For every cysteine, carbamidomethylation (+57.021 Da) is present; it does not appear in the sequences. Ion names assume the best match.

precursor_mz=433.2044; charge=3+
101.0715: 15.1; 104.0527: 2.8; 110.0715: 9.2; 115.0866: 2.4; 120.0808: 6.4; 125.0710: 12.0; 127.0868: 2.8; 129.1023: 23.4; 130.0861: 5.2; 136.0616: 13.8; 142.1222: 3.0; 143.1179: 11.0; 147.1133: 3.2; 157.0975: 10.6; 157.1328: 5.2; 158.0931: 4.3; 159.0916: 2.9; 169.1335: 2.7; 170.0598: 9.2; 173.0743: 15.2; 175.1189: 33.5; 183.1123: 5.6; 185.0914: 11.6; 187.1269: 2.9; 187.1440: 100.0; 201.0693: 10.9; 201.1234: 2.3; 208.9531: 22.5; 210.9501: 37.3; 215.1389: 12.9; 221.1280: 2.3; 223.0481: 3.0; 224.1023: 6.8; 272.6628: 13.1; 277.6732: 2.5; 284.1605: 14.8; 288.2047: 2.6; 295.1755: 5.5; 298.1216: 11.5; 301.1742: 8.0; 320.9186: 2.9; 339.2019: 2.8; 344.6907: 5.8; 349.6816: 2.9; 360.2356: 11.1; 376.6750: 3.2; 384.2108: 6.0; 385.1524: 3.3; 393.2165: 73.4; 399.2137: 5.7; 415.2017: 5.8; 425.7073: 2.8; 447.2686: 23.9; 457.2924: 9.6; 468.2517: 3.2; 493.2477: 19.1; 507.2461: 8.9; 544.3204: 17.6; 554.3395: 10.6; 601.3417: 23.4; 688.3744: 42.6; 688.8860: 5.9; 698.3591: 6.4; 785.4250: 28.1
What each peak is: 175.12 y1 +R | 360.24 y3 +GK | 447.27 y4 +S | 544.32 y5 +P | 272.66 y5++ | 601.34 y6 +G | 301.17 y6++ | 688.37 y7 +S | 344.69 y7++ | 785.43 y8 +P | 393.22 y8++ | 215.14 b2 +TL | 158.09 y1-NH3 | 384.21 y8-H2O++ | 493.25 y10-H3PO4++ | 284.16 b3-H3PO4 | 415.20 b4-H3PO4 | 187.14 a2 | 157.10 internal PS-CO | 185.09 internal PS | 104.05 imm. M
Top hit: TLS(ph)MPSGPSGKR - very high
Formula: C50H89N16O20PS | Calculated monoisotopic mass: 1296.5897 Da | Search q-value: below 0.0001 | Protein match: Guanine nucleotide exchange factor subunit RIC1 (RIC1, Q4ADV7) | Location: 1035-1046 | Organism: Homo sapiens | Order not shown by the fragments: T1-L2, S3-M4, G10-K11

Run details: Taxon: Homo sapiens. Experimental condition: health: multiple myeloma; strain: AMO-1; extract: phosphopeptide enrichment (Fe3+-IMAC). Protease for the digest: trypsin. The instrument in this experiment was Q Exactive Plus; ions were fragmented by HCD.